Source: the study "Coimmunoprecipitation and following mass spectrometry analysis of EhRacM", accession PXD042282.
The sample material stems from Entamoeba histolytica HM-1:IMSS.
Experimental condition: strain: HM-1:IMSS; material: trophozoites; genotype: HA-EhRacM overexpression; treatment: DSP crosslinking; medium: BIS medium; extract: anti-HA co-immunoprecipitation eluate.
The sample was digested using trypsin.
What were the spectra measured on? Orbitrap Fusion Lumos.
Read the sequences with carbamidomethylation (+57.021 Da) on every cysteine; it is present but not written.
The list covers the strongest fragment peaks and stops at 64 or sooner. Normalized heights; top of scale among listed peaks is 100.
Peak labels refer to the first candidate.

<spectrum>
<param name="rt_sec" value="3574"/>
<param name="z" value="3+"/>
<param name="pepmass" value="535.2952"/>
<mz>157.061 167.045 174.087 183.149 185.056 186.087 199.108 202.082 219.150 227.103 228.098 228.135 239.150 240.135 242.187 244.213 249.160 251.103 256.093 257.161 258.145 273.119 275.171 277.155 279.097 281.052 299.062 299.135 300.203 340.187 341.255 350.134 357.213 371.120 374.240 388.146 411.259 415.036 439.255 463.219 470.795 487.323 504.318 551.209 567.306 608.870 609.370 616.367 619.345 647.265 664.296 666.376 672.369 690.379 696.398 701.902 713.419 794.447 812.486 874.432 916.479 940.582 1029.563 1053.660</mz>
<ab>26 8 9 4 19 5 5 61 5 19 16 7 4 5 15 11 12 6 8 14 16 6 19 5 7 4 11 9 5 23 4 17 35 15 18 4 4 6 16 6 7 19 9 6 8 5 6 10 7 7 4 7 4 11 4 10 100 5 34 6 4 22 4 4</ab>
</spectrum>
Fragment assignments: y2 +QK (275.171) | y3 +V (374.240) | y4 +I (487.323) | y5 +E (616.367) | y6 +P (713.419) | y6 2+ (357.213) | y7 +V (812.486) | y8 +K (940.582) | y8 2+ (470.795) | y9 +L (1053.660) | y10 2+ +Y (608.870) | y11 2+ +D (666.376) | y12 2+ +A (701.902) | b2 +SN (202.082) | b3 +A (273.119) | b4 +D (388.146) | b5 +Y (551.209) | b6 +L (664.296) | y2-H2O (257.161) | y2-NH3 (258.145) | y6-NH3 (696.398) | b2-NH3 (185.056) | b3-NH3 (256.093) | b4-NH3 (371.120) | b6-NH3 (647.265) | b8-NH3 (874.432) | a2 (174.087) | internal-NA (186.087) | internal-PE-CO (199.108) | internal-PE (227.103) | internal-VQ (228.135) | internal-LK (242.187) | internal-YL-CO (249.160) | internal-DY-CO (251.103) | internal-YL (277.155) | internal-DY (279.097) | internal-PEI (340.187) | internal-LKV (341.255) | internal-ADY (350.134) | internal-VPEI (439.255) | internal-ADYL (463.219) | internal-YLKV (504.318) | y10 2+ isotope (609.370)
Suggested sequence: SNADYLKVPEIVQK, 0.99
Modified residues: none
Elemental formula: C72H118N18O23
Cleavages seen: 11 of 13
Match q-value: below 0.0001